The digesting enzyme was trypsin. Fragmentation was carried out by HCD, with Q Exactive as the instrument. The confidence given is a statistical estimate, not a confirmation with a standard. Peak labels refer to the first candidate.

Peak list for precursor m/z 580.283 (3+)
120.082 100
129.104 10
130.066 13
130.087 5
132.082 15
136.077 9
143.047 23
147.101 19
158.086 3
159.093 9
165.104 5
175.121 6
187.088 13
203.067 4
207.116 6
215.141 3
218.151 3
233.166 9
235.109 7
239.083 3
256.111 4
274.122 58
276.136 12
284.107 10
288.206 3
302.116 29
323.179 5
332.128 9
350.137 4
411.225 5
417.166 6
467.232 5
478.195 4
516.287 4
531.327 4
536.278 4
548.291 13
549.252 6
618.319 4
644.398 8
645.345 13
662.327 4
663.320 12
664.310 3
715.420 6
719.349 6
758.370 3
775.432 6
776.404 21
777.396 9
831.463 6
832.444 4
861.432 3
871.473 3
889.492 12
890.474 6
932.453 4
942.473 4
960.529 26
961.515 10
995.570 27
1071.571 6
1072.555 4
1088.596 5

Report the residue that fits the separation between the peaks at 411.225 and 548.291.
The peaks are 137.066 apart, matching histidine (H) with residue mass 137.059.

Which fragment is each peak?
y3+ (411.225) | y4+ (548.291) | y5+ (663.320) | y6+ (776.404) | y7+ (889.492) | y8+ (960.529) | y9+ (1088.596) | y10++ (618.319) | y12++ (719.349) | b2+ (302.116) | y1-H2O+ (129.104) | y1-NH3+ (130.087) | y7-H2O+ (871.473) | y9-NH3+ (1071.571) | y9-NH3++ (536.278) | b2-H2O+ (284.107) | a2+ (274.122) | internal DS (203.067) | internal SF-CO (207.116) | internal SF (235.109) | internal FQ (276.136) | internal DSF-H2O (332.128) | internal DSF (350.137) | internal LDHT (467.232) | imm F (120.082) | imm Y (136.077) | imm W (159.093)

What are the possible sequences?
#1 DWDSFQAILDHTYK | very strong, 99%

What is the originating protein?
Actin-like protein 6A (ACTL6A, O96019), residues 95 to 108.